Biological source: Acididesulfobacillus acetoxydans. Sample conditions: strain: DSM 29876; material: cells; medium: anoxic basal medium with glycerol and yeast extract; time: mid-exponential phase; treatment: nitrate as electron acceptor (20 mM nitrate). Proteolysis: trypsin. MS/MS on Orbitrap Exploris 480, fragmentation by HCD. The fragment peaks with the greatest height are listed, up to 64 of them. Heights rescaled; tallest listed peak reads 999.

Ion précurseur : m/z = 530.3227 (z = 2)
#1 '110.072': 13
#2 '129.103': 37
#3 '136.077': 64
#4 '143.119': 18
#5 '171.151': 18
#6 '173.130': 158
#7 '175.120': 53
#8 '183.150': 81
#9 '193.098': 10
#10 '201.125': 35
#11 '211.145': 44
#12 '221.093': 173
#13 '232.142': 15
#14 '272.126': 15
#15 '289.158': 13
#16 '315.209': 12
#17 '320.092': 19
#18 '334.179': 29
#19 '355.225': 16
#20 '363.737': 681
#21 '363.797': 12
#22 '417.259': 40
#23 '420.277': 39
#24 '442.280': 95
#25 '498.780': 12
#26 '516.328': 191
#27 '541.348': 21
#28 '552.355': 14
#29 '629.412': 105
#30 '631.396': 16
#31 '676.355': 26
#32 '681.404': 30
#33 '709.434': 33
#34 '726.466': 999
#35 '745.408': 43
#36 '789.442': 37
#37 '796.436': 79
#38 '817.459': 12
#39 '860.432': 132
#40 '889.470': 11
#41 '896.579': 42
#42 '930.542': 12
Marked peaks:
* 175.120 = y1
* 417.259 = y3
* 516.328 = y4
* 629.412 = y5
* 315.209 = y5 2+
* 726.466 = y6
* 363.737 = y6 2+
* 420.277 = y7 2+
* 896.579 = y8
* 221.093 = b2
* 334.179 = b3
* 709.434 = y6-NH3
* 355.225 = y6-NH3 2+
* 193.098 = a2
* 183.150 = int. IP-CO
* 211.145 = int. IP
* 552.355 = int. PIVNK
* 136.077 = immonium Y
Suggested sequence: YGIPIVNKR [99%]
Modified residues: none
Theoretical neutral mass: 1058.6237 Da
Precursor mass error: +6.8 ppm
Protein: UPF0210 protein DEACI_1811 (DEACI_1811, A0A8S0W2Z5)
Position in protein: 70-78
Protein's organism: Acididesulfobacillus acetoxydans
Residues the ladder does not order: N7-K8
Likely also present: SIDGM(+15.99)VPIGR [z=2] - b2 201.125, y2 232.142, y4 442.280, y5 541.348, y7 745.408, y8 860.432